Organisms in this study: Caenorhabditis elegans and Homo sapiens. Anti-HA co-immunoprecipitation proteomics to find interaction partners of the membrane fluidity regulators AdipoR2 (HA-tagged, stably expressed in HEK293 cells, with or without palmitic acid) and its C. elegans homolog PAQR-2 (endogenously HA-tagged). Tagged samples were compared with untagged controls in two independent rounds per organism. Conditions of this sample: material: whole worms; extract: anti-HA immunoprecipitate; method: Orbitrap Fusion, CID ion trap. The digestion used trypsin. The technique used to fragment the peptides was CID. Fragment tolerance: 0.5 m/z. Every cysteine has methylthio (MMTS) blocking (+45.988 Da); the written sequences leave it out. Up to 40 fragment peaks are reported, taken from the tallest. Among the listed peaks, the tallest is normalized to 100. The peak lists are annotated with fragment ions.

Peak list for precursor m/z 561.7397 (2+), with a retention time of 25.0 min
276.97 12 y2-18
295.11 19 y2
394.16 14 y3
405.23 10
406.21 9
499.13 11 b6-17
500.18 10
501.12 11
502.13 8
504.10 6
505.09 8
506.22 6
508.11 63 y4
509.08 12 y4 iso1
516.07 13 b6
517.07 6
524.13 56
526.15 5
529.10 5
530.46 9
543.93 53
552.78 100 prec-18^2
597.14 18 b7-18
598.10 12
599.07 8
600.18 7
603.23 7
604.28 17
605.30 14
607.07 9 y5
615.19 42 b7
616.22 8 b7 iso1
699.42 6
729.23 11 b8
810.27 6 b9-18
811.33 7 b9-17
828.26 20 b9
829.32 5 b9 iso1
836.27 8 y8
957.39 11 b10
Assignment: GQTGGDVNVEM[+15.9949]
Confidence: 99%
Other candidates: none in contention
Modified residues: oxidation on M11 | Molecular formula: C43H71N13O20S | Theoretical neutral mass: 1121.4659 Da | Precursor error: -0.9 ppm | From protein: Keratin, type I cytoskeletal 16 (KRT16, P08779) | Species: Homo sapiens | Residues whose order the peaks leave open: G1-T3, G4-D6